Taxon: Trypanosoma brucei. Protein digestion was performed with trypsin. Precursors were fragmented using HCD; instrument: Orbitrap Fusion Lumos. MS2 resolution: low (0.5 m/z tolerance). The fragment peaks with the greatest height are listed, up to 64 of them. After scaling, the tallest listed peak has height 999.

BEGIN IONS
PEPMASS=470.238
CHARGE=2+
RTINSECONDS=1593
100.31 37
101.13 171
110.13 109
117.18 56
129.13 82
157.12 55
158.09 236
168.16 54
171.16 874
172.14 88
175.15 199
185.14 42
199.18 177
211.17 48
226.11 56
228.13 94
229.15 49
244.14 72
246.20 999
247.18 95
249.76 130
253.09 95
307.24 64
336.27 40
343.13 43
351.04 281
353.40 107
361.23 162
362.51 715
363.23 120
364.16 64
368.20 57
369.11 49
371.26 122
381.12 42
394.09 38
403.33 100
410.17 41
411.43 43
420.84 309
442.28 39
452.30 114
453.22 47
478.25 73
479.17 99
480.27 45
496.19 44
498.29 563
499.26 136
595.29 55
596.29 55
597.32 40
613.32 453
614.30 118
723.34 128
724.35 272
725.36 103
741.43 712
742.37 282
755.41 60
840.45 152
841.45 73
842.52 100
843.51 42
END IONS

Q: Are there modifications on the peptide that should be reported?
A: Negative.

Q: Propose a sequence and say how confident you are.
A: VVQDHDAR
Reliability: very strong, 99%

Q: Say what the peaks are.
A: imm. H (110.13), y1-H2O (157.12), y1-NH3 (158.09), a2 (171.16), y1 (175.15), b2 (199.18), y2-H2O (228.13), y2 (246.20), y4^2 (249.76), y5^2 (307.24), y3-H2O (343.13), y3 (361.23), y6^2 (371.26), y7^2 (420.84), b4 (442.28), y4 (498.29), y4 13C (499.26), y5-H2O (595.29), y5-NH3 (596.29), y5 (613.32), y5 13C (614.30), y6-H2O (723.34), y6-NH3 (724.35), y6-NH3 13C (725.36), y6 (741.43), y6 13C (742.37), y7 (840.45), y7 13C (841.45)

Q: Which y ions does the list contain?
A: y1, y2, y3, y4, y5, y6 and y7.